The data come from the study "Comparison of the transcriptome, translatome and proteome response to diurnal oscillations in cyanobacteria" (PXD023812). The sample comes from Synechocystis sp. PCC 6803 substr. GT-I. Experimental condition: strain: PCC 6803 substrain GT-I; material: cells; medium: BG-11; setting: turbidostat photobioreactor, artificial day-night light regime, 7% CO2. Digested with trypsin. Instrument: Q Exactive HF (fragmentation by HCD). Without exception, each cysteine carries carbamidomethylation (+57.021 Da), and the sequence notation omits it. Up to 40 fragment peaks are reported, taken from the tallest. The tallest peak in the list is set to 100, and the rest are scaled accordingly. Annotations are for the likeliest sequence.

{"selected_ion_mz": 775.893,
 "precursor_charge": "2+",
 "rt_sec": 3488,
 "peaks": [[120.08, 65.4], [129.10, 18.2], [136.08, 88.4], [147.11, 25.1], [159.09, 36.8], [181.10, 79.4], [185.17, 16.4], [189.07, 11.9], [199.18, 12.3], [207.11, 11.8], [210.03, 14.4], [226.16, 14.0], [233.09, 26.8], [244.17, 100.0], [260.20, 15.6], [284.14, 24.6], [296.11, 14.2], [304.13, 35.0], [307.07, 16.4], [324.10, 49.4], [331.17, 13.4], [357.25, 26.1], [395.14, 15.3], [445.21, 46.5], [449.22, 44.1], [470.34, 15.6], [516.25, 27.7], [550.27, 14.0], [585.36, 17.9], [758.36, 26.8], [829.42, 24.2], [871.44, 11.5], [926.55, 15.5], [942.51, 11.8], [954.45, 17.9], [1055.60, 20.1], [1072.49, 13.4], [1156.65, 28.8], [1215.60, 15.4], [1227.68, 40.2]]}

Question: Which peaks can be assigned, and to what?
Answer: y1 147.11, y2 244.17, y3 357.25, y4 470.34, y5 585.36, y8 926.55, y9 1055.60, y10 1156.65, y11 1227.68, b2 324.10, b3 395.14, y1-H2O 129.10, y2-H2O 226.16, a2 296.11, imm. Y 136.08

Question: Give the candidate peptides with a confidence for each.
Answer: {"YCATEDLIDILPK": "99%"}

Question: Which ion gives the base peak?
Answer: For m/z 244.17, the assignment is y2: the last 2 residues (PK), charge 1+.